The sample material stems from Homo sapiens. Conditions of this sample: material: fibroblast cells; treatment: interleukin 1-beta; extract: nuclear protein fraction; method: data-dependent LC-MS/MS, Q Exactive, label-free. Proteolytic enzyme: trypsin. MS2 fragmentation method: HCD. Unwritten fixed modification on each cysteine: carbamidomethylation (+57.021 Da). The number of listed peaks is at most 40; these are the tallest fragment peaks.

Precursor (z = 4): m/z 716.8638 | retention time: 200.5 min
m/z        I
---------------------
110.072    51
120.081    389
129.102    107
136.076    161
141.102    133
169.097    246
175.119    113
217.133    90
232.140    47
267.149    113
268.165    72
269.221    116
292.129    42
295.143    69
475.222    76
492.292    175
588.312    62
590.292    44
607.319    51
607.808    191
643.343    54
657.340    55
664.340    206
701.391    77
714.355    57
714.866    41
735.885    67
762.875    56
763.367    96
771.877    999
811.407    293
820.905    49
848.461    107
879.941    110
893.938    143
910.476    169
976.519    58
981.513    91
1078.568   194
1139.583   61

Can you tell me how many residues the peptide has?
Residue count: 26.

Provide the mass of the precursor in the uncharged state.
2863.426 Da, found by subtracting 1.00728 from the m/z and multiplying the difference by 4.

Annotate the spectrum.
| m/z | ion |
|---|---|
| 771.877 | b(14)++ |
| 120.081 | immonium F |
| 811.407 | y(7) |
| 169.097 | int. PA |
| 664.340 | y(6) |
| 1078.568 | y(10) |
| 607.808 | b(10)++ |
| 492.292 | y(4) |
| 910.476 | y(8) |
| 893.938 | b(16)++ |
| 141.102 | int. PA-CO |
| 175.119 | y(1) |
| 763.367 | b(14)-NH3++ |
| 981.513 | y(9) |
| 268.165 | int. PAV |
| 762.875 | b(14)-H2O++ |
| 657.340 | b(11)++ |
| 607.319 | y(5) |
| 232.140 | y(2) |
| 590.292 | y(5)-NH3 |

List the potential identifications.
REVRVEESTQVGGDPFPAVFGDFLGR (0.99)
Probably mixed in: FFYQFLLGNER (2+), giving b(2) 295.143, y(4) 475.222, y(5) 588.312, y(6) 701.391, y(7) 848.461, y(8) 976.519, y(9) 1139.583